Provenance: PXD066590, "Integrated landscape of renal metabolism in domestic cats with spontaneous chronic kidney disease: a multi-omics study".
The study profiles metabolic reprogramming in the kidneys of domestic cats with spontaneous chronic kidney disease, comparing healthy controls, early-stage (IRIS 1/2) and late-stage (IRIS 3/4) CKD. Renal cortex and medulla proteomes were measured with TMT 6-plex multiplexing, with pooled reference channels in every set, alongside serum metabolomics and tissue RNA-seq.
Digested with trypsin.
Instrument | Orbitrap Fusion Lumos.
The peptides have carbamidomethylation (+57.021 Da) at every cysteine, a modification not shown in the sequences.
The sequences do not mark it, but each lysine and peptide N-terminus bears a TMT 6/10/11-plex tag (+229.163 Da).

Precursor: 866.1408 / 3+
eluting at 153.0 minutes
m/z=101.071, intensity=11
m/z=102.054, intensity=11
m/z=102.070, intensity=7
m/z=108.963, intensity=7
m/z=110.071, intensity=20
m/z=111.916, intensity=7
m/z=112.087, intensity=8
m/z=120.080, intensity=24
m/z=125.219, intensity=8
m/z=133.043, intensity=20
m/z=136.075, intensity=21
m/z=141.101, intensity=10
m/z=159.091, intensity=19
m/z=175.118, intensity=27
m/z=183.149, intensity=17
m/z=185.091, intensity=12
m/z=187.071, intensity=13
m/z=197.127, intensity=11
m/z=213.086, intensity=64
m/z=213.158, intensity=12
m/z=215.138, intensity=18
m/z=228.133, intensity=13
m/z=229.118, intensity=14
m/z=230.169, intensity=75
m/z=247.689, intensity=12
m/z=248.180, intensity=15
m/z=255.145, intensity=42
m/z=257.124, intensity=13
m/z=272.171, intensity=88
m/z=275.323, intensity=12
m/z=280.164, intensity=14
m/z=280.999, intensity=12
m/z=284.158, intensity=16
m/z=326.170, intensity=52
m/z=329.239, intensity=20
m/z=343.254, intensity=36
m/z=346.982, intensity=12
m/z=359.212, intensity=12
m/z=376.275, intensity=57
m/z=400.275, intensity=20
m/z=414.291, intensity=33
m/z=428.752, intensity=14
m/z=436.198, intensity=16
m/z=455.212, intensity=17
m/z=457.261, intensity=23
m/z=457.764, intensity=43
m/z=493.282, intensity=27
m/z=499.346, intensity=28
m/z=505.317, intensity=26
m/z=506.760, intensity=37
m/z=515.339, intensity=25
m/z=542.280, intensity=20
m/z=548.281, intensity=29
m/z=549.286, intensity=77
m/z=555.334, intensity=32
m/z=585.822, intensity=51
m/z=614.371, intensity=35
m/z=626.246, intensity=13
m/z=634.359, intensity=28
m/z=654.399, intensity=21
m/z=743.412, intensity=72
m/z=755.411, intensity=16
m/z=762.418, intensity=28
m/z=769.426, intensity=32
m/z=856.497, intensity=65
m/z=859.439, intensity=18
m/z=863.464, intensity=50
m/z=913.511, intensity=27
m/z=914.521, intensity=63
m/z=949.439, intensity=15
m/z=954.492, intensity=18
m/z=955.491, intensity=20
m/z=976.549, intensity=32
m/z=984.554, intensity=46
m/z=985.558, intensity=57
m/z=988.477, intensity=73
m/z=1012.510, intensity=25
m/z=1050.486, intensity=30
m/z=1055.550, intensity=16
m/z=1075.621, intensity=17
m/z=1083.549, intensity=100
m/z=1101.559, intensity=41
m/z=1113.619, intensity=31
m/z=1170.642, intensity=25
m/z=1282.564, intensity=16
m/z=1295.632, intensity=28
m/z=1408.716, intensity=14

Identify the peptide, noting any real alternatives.
LPDVDADGAPDLLVLTQEEK [almost certain, 99%]

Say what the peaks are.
[(376.28, "y1"), (505.32, "y2"), (634.36, "y3"), (762.42, "y4"), (863.46, "y5"), (976.55, "y6"), (1075.62, "y7"), (343.25, "b1"), (555.33, "b3"), (654.40, "b4"), (769.43, "b5"), (955.49, "b7"), (1012.51, "b8"), (1083.55, "b9"), (1295.63, "b11"), (1408.72, "b12"), (1055.55, "a9"), (326.17, "int(PDL)"), (101.07, "Imm-Q"), (102.05, "Imm-E"), (230.17, "intact tag")]

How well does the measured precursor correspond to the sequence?
Expected m/z 866.1422; deviation -1.7 ppm.

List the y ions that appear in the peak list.
y1, y2, y3, y4, y5, y6 and y7.

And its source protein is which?
FAM234A/B beta-propeller domain-containing protein (FAM234A, A0ABI7WJM2), residues 247 to 266.

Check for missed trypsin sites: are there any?
No.